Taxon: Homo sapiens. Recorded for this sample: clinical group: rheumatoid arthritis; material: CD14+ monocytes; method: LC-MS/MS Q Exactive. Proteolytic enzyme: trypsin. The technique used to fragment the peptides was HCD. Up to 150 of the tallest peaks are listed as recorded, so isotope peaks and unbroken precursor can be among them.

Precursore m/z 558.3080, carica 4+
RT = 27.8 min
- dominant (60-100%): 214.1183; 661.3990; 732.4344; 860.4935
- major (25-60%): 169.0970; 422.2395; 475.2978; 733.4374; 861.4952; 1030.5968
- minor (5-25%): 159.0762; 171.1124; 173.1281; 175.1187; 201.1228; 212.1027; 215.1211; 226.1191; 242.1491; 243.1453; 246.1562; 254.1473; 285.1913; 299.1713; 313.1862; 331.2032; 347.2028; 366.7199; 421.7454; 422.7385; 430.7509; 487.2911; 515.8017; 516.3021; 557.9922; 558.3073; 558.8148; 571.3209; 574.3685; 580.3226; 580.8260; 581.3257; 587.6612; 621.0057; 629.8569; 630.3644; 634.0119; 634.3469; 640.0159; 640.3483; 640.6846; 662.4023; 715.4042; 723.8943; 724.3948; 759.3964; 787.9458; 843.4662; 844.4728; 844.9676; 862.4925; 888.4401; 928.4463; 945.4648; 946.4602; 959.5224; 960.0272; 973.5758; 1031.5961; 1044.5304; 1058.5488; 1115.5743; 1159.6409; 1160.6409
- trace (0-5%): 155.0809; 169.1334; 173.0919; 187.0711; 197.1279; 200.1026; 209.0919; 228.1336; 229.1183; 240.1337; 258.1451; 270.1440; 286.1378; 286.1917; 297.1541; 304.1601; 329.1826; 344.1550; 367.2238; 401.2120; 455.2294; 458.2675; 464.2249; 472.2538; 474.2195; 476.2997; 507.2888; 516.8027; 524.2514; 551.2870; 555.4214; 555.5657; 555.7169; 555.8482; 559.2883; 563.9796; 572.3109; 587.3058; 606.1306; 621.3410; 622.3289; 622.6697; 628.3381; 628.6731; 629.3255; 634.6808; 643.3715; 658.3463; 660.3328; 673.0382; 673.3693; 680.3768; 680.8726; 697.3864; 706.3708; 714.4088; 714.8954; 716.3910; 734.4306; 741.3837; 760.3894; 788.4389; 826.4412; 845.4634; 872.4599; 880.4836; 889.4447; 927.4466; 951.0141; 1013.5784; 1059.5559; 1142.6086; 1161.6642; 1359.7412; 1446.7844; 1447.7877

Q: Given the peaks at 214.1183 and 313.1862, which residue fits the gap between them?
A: Spacing 99.0679 -> valine (V), residue mass 99.0684.

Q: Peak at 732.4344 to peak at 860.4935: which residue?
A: Gap: 128.0591 | Match: glutamine (Q) | Residue mass: 128.0586

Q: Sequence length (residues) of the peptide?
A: 23 residues in total.

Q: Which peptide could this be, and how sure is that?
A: AAAVGTANKSTVEGIQASVKTAR
Confidence: 0.99

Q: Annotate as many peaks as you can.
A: 732.43 -> y7, 214.12 -> b3, 860.49 -> y8, 661.40 -> y6, 475.30 -> y4, 861.50 -> y8 13C, 733.44 -> y7 13C, 1030.60 -> y10, 422.24 -> y8-NH3(2+), 347.20 -> y3, 662.40 -> y6 13C, 171.11 -> internal AV, 640.35 -> y19(3+) 13C, 1159.64 -> y11, 843.47 -> y8-NH3, 640.02 -> y19(3+), 515.80 -> y10(2+), 580.32 -> y11(2+), 723.89 -> y14(2+), 574.37 -> y5, 285.19 -> a4, 1031.60 -> y10 13C, 175.12 -> y1, 421.75 -> y8-H2O(2+), 366.72 -> y7(2+), 558.31 -> precursor(4+), 430.75 -> y8(2+), 571.32 -> y11-H2O(2+), 580.83 -> y11(2+) 13C, 724.39 -> y14(2+) 13C, 787.95 -> y15(2+), 243.15 -> internal NK, 331.20 -> y6(2+), 242.15 -> internal IQ, 1160.64 -> y11 13C, 299.17 -> internal GIQ, 629.86 -> y12(2+), 640.68 -> y19(3+) 13C2, 487.29 -> y9(2+), 844.47 -> y8-NH3 13C, 201.12 -> internal TV, 246.16 -> y2, 422.74 -> y8-NH3(2+) 13C, 215.12 -> b3 13C, 516.30 -> y10(2+) 13C, 313.19 -> b4, 715.40 -> y7-NH3, 862.49 -> y8 13C2, 173.13 -> internal TV-CO, 959.52 -> y19(2+), 973.58 -> y9, 621.01 -> y18(3+), 159.08 -> internal GT, 630.36 -> y12(2+) 13C, 581.33 -> y11(2+) 13C2, 960.03 -> y19(2+) 13C, 680.87 -> y13(2+) 13C, 673.37 -> y20(3+) 13C, 1142.61 -> y11-NH3, 516.80 -> y10(2+) 13C2, 200.10 -> internal QA, 880.48 -> y17(2+), 621.34 -> y18(3+) 13C, 1013.58 -> y10-NH3, 680.38 -> y13(2+), 741.38 -> b16-NH3(2+), 329.18 -> internal AVGT, 187.07 -> internal EG, 673.04 -> y20(3+), 714.90 -> y14-H2O(2+), 1447.79 -> y14 13C, 1446.78 -> y14, 155.08 -> internal TA-H2O, 173.09 -> internal TA, 629.33 -> b14(2+), 228.13 -> internal AVG, 286.19 -> a4 13C, 286.14 -> internal VEG, 240.13 -> internal VGT-H2O, 507.29 -> y10-NH3(2+), 229.12 -> internal VE, 344.16 -> internal GTAN, 951.01 -> y19-NH3(2+), 258.15 -> internal VGT, 476.30 -> y4 13C, 367.22 -> y7(2+) 13C, 1359.74 -> y13, 458.27 -> y4-NH3, 401.21 -> internal ANKS

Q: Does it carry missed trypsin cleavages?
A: Number missed: 2, directly after K9 and K20.

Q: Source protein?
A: Vinculin (VCL, P18206), residues 647 to 669.

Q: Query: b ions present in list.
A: b3, b4 and b14.

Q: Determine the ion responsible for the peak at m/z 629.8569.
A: The peak at m/z 629.8569 belongs to y12(2+), i.e. the last 12 residues (VEGIQASVKTAR), charge 2+.